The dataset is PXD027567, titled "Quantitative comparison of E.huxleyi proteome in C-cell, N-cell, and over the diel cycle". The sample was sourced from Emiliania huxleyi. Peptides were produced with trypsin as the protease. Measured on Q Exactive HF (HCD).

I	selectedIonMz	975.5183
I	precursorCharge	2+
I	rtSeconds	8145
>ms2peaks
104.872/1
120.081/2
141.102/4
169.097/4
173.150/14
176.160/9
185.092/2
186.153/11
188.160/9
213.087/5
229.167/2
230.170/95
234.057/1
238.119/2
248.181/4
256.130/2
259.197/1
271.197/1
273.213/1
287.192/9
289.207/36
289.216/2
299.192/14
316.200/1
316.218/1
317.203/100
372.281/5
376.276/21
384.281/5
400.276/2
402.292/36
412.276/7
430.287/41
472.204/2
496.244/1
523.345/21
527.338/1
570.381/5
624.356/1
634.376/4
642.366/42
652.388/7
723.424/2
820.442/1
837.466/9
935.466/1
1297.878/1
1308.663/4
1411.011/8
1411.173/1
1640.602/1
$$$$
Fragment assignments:
120.081: Imm-F
141.102: PA-CO internal
169.097: PA internal
185.092: PD-CO internal
213.087: PD internal
230.170: tag ion
238.119: PAS-H2O internal
256.130: PAS internal
289.207: a1
317.203: b1
376.276: y1
402.292: a2
412.276: b2-H2O
430.287: b2
472.204: PASTD internal
523.345: y2
527.338: b3
624.356: b4-H2O
634.376: y3-H2O
642.366: b4
652.388: y3
723.424: y4
820.442: y5-NH3
837.466: y5
935.466: y6-NH3
1308.663: y10
Proposed peptide: [TMT6plex]-SLPDPASTDNAEFK[TMT6plex]
How sure: secure, 99%
Monoisotopic mass: 1949.0148 Da
Matched intensity: 81%
Bond coverage: 9 of 13
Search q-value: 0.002
Neutral mass: 1949.022 Da